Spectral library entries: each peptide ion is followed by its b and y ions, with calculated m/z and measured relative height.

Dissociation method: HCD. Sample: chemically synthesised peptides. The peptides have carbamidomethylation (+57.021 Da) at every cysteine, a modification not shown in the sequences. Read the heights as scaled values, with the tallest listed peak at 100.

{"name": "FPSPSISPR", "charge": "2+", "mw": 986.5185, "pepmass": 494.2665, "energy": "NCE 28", "mz": [175.119,245.128,272.172,280.164,328.690,332.160,359.204,372.206,420.732,429.213,472.288,516.245,559.320,656.373,716.361,743.405,840.457], "ab": [2,31,3,1,57,28,10,20,93,1,7,1,16,100,1,88,17], "annotation": ["y1","b2","y2","y5++","y6++","b3","y3","y7++","y8++","b4","y4","b5","y5","y6","b7","y7","y8"]}

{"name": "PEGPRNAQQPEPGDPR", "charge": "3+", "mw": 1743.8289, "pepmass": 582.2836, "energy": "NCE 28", "mz": [175.119,227.103,271.140,272.172,284.124,361.683,384.188,425.712,444.220,489.741,538.268,541.273,602.789,651.315,651.321,670.315,722.358,731.363,737.339,759.874,767.368,824.395,850.417,895.427,978.475,1204.571], "ab": [2,13,2,100,1,1,5,6,1,29,3,20,17,1,1,1,3,1,30,5,23,1,10,1,18,4], "annotation": ["y1","b2","y5++","y2","b3","b7++","y7++","b8++","y4","b9++","b10++","y5","b11++","b12++","b6","y6","b7","y13++","b14++","y14++","y7","y15++","b8","y8","b9","b11"]}

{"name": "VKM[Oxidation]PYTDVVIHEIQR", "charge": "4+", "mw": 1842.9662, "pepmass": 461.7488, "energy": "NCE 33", "mz": [175.119,188.107,228.171,303.178,341.685,368.689,375.206,398.227,416.262,447.761,458.245,472.259,490.596,497.296,545.304,554.809,582.307,605.333,635.322,682.363,686.865,735.391,795.447,851.397,894.516,993.584,1108.611,1209.659], "ab": [27,2,15,23,84,4,10,35,24,40,2,7,2,27,63,26,9,34,7,100,4,11,60,6,26,4,4,3], "annotation": ["y1","b3++","b2","y2","y5++","b6++","b3","y6++","y3","y7++","y11+++","b4","y12+++","y8++","y4","y9++","y14+++","y10++","b5","y5","y11++","y12++","y6","b7","y7","y8","y9","y10"]}

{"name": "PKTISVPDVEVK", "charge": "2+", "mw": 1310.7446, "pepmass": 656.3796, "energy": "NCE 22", "mz": [147.113,226.155,246.181,327.203,375.224,440.287,474.292,527.319,533.793,583.327,607.853,626.387,686.372,785.440,838.467,872.472,937.535,985.556,1066.578,1086.604,1165.646], "ab": [8,83,22,19,2,18,19,9,3,2,21,37,55,16,11,50,2,30,21,100,6], "annotation": ["y1","b2","y2","b3","y3","b4","y4","b5","b10++","b11++","y11++","b6","y6","y7","b8","y8","b9","y9","b10","y10","b11"]}

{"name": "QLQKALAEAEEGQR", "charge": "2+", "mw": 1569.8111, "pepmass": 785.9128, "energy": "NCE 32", "mz": [175.119,242.150,360.199,370.208,489.242,569.341,601.312,618.284,682.425,689.321,721.884,753.462,818.364,889.401,1002.485,1073.522,1201.617,1329.676], "ab": [10,19,15,15,14,6,9,8,4,27,3,2,32,71,76,100,39,24], "annotation": ["y1","b2","y3","b3","y4","b5","y11++","y5","b6","y6","y13++","b7","y7","y8","y9","y10","y11","y12"]}

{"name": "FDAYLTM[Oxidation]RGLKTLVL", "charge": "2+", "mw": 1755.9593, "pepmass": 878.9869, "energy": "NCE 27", "mz": [132.102,231.170,263.103,334.140,497.203,573.397,610.287,707.363,747.939,763.905,813.440,1184.577,1312.672], "ab": [9,18,22,55,21,13,19,67,43,76,100,68,20], "annotation": ["y1","y2","b2","b3","b4","y5","b5","b12++","y13++","b13++","b14++","b10","b11"]}

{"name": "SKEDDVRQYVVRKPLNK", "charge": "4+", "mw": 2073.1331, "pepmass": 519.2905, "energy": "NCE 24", "mz": [147.113,216.134,261.156,345.177,460.204,467.621,500.644,538.986,575.231,577.328,605.336,620.343,643.350,663.041], "ab": [1,4,1,1,1,1,100,2,29,3,1,24,3,1], "annotation": ["y1","b2","y2","b3","b4","y11+++","y12+++","y13+++","b5","y14+++","b15+++","y15+++","b16+++","y16+++"]}

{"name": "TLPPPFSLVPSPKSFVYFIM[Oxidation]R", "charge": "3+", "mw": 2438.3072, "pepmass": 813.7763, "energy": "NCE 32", "mz": [175.119,215.139,312.192,582.307,652.347,653.366,744.389,745.370,793.924,844.439,893.982,929.511,967.516,991.507,1016.042,1064.569,1078.539,1113.095,1206.634,1303.687,1487.771], "ab": [63,78,12,29,68,18,69,88,27,49,30,16,19,41,100,91,66,29,15,22,95], "annotation": ["y1","b2","b3","y4","y10++","b6","y12++","y5","y13++","y6","y15++","b17++","y16++","y7","y17++","y18++","y8","y19++","y9","y10","y12"]}

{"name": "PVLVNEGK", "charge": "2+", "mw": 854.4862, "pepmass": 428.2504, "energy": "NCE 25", "mz": [147.113,197.128,204.134,310.213,330.190,333.177,379.724,409.281,447.220,523.324,546.288,652.366,659.372,709.388,758.441], "ab": [2,37,10,9,1,2,1,2,10,1,19,3,100,1,29], "annotation": ["y1","b2","y2","b3","y6++","y3","y7++","b4","y4","b5","y5","b6","y6","b7","y7"]}

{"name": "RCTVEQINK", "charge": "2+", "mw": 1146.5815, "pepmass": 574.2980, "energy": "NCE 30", "mz": [147.113,261.156,374.240,387.682,646.298,774.356,887.440,1001.483], "ab": [57,75,18,16,58,100,65,25], "annotation": ["y1","y2","y3","b6++","b5","b6","b7","b8"]}